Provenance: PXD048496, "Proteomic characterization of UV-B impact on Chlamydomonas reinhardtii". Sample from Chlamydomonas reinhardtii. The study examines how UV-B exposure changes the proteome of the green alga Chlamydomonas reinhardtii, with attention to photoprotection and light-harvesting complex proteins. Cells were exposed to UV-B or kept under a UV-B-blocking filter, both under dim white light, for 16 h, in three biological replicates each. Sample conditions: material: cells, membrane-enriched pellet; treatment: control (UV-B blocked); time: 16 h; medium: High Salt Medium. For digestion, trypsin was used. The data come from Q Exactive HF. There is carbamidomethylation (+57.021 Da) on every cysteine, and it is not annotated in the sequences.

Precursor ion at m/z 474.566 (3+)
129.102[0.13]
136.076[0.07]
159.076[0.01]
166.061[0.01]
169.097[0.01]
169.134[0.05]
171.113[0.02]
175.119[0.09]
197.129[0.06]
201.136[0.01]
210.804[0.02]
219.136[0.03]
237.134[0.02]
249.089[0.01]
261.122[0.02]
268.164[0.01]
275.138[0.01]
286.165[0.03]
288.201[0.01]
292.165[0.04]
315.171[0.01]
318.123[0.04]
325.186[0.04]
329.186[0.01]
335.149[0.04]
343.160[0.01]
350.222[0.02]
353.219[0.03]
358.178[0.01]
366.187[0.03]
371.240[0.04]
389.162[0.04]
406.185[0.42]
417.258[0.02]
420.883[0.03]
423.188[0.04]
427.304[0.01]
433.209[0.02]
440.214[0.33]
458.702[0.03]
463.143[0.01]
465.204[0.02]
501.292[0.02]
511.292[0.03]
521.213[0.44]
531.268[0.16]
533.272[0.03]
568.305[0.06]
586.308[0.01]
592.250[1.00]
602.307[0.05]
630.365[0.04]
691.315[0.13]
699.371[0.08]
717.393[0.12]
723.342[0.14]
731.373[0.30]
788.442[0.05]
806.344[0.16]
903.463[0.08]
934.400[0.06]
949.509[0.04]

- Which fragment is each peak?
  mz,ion
592.250,y_5
521.213,y_4
406.185,y_3
440.214,int(PVQD)
731.373,b_6
806.344,y_7
691.315,y_6
175.119,y_1
136.076,Y immonium
197.129,int(PV)
934.400,y_8
169.134,int(PV-CO)
318.123,y_2-NH3
325.186,int(PVQ)
389.162,y_3-NH3
292.165,b_2
335.149,y_2
366.187,b_6++
458.702,y_8-H2O++
171.113,int(VA)
275.138,b_2-NH3
343.160,int(VQD)

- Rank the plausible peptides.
  YKPVQDVADACR, 99%

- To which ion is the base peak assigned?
  m/z 592.250 = y_5; the last 5 residues (ADACR), charge 1+.

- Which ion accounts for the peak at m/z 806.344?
  The ion at m/z 806.344 is y_7, corresponding to the last 7 residues (DVADACR), charge 1+.

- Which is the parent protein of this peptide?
  H(+)-exporting diphosphatase (CHLRE_09g394436v5, A8J0B0), residues 419 to 430; it is shared, with other genes numbering 1.

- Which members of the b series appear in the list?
  b2 and b6.